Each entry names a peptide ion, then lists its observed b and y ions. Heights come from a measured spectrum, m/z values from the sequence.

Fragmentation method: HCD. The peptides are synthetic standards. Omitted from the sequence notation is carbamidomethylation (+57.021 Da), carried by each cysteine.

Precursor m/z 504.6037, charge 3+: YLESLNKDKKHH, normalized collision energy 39
156.077 999 y1
277.155 110 b2
293.136 140 y2
396.727 20 y6^2
421.231 50 y3
453.749 50 y7^2
510.291 40 y8^2
549.326 60 y4
553.807 90 y9^2
618.328 90 y10^2
664.353 70 y5
674.870 40 y11^2
792.448 40 y6
906.490 40 y7

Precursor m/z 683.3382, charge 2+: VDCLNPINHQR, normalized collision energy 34
175.119 130 y1
215.103 80 b2
303.178 40 y2
375.133 330 b3
382.712 120 y6^2
439.733 40 y7^2
440.236 130 y3
488.217 20 b4
554.279 170 y4
576.291 60 y9^2
602.260 20 b5
633.804 10 y10^2
667.363 80 y5
764.416 999 y6
878.459 420 y7
991.543 100 y8
1151.574 60 y9
1266.601 20 y10

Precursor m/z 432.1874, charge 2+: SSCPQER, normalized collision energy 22
175.071 130 b2
175.119 30 y1
265.140 40 y4^2
304.162 20 y2
335.102 70 b3
345.155 559 y5^2
388.671 60 y6^2
529.273 999 y4
689.304 330 y5

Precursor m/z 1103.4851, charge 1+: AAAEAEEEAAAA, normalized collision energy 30
143.081 120 b2
214.119 210 b3
343.161 699 b4
414.198 629 b5
543.241 739 b6
672.284 899 b7
801.326 999 b8
872.363 939 b9
943.400 350 b10

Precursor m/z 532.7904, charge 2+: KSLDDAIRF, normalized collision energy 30
166.086 386 y1
216.134 91 b2
322.187 45 y2
329.218 45 b3
444.245 68 b4
450.251 91 b8^2
506.309 182 y4
559.272 45 b5
621.336 227 y5
736.362 295 y6
743.393 23 b7
849.446 409 y7
936.479 999 y8

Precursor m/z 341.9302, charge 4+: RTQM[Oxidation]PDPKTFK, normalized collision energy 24
147.113 70 y1
193.611 50 b3^2
258.156 150 b2
267.129 50 b4^2
294.181 60 y2
310.692 999 y5^2
327.169 10 y8^3
368.205 30 y6^2
386.215 470 b3
395.229 130 y3
416.732 330 y7^2
490.250 50 y8^2
523.324 120 y4
533.250 270 b4
620.377 260 y5
735.404 50 y6

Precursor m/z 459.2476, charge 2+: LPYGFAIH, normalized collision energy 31
156.077 999 y1
211.144 100 b2
269.161 190 y2
340.198 80 y3
374.207 40 b3
402.706 839 y7^2
487.266 80 y4
544.288 579 y5
649.334 160 b6
707.351 559 y6
804.404 150 y7

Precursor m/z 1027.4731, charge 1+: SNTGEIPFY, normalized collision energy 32
202.082 150 b2
303.130 210 b3
329.150 509 y2
360.151 110 b4
426.202 999 y3
489.194 519 b5
539.286 110 y4
602.278 100 b6

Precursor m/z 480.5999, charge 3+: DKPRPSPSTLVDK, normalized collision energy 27
147.113 40 y1
244.129 40 b2
262.140 60 y2
361.208 20 y3
380.216 20 y7^2
483.754 20 b9^2
540.296 40 b10^2
550.309 10 y10^2
575.340 10 y5
589.830 50 b11^2
598.835 999 y11^2
647.344 30 b12^2
662.372 20 y6
759.425 10 y7
943.509 20 y9

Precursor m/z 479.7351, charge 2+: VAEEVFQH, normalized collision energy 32
156.077 999 y1
171.113 569 b2
265.640 30 y4^2
284.135 210 y2
300.155 90 b3
429.198 150 b4
430.201 20 y7^2
431.204 480 y3
530.272 240 y4
659.315 230 y5
788.357 280 y6
859.394 320 y7

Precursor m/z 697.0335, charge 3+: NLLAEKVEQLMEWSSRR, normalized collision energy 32
175.119 80 y1
228.134 360 b2
341.218 190 b3
412.255 20 b4
596.798 40 y9^2
661.320 90 y10^2
691.363 150 y5
710.854 210 y11^2
774.901 260 y12^2
839.422 390 y13^2
874.941 999 y14^2
879.940 50 b15^2
931.483 869 y15^2
988.025 40 y16^2

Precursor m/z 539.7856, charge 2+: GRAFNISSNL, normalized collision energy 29
132.102 275 y1
214.130 37 b2
246.145 450 y2
273.643 37 b5^2
285.167 25 b3
330.185 150 b6^2
333.177 125 y3
373.701 262 b7^2
417.217 37 b8^2
420.209 100 y4
432.235 150 b4
474.238 50 b9^2
533.293 75 y5
546.278 737 b5
659.362 999 b6
746.394 687 b7
833.426 812 b8
947.469 450 b9

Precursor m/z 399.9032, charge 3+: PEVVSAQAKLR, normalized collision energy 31
175.119 290 y1
227.103 559 b2
244.171 40 y4^2
288.203 150 y2
326.171 220 b3
343.719 100 y6^2
387.235 300 y7^2
416.298 250 y3
425.239 60 b4
436.769 240 y8^2
486.303 80 y9^2
487.335 549 y4
512.271 60 b5
550.825 60 y10^2
615.394 290 y5
686.431 230 y6
773.463 999 y7
872.531 310 y8

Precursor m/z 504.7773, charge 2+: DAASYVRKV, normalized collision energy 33
118.086 10 y1
187.071 969 b2
246.181 40 y2
258.108 250 b3
332.711 80 y5^2
345.140 60 b4
376.227 230 y6^2
402.282 130 y3
411.745 330 y7^2
446.238 10 b8^2
447.264 110 y8^2
501.351 320 y4
664.414 470 y5
751.446 999 y6
763.373 20 b7
822.483 609 y7
891.468 20 b8
893.520 10 y8